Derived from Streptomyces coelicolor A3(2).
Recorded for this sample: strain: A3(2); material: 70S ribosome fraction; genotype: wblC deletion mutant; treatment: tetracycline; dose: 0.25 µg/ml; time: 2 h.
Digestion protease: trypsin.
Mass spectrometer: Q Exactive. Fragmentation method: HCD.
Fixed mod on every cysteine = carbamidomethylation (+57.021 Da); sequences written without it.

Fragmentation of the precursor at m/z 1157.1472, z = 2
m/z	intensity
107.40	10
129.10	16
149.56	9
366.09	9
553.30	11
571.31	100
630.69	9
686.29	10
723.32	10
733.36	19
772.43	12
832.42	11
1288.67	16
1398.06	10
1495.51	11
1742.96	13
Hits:
#1 RYAGIGDVIVATVKDAIPGGNVK [tentative, 60%]
Annotated peaks: 571.31 -> y6, 733.36 -> b7, 832.42 -> b8 +V, 1742.96 -> b17, 129.10 -> y1-18